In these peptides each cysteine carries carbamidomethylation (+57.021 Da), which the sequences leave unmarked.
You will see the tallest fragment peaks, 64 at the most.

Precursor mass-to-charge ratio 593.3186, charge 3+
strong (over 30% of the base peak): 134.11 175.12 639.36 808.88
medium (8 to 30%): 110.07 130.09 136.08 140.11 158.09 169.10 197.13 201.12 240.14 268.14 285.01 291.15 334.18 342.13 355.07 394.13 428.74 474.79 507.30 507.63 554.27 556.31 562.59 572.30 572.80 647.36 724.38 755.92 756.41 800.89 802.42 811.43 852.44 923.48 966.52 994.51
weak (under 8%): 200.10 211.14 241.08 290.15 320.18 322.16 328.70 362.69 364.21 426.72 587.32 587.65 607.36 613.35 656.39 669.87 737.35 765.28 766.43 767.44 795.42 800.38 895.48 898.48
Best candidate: [Gln->pyro-Glu]-QRTANLGAGAAQPLRDR
How sure: 99%
Calculated monoisotopic mass: 1776.9343 Da | Explained intensity: 43% | Protein's organism: Mus musculus | Measured neutral mass: 1776.934 Da | Residues whose order the peaks leave open: Q1-R2, T3-A4, P13-R15
Annotation: {"y1-NH3": 158.09, "y1": 175.12, "int AQ": 200.10, "b2": 268.14, "y2": 290.15, "y5-NH3++": 320.18, "y5++": 328.70, "b6++": 334.18, "b7++": 362.69, "b9++": 426.72, "b5": 554.27, "y11++": 556.31, "p-H2O+++": 587.32, "p-NH3+++": 587.65, "y5-NH3": 639.36, "y5": 656.39, "y13++": 669.87, "b7": 724.38, "y15++": 755.92, "y6-H2O": 766.43, "b8": 795.42, "b16++": 802.42, "b9": 852.44, "a10": 895.48, "b10": 923.48, "y9-NH3": 966.52, "b11": 994.51}

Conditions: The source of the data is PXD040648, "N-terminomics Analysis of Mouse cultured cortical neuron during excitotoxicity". This sample is of Mus musculus origin. The study asks which neuronal proteins are proteolytically processed during glutamate-induced excitotoxicity, using N-terminomics (TAILS) on cultured mouse cortical neurons. Untreated neurons and neurons treated with 100 µM glutamate, with or without 20 µM calpeptin, for 30 or 240 min were differentially dimethyl-labelled and combined 1:1, in three biological replicates. These runs appear to be fractions of a calpeptin plus glutamate, 240 min, replicate 3 mix. Sample details: strain: C57BL/6; material: primary cortical neurons (embryonic, 7 days in vitro); medium: neurobasal medium with B27; extract: N-terminal peptide enrichment (TAILS); fraction: fraction 2. The protease here was trypsin. The fragmentation method was HCD, and the measurements were made on LTQ Orbitrap.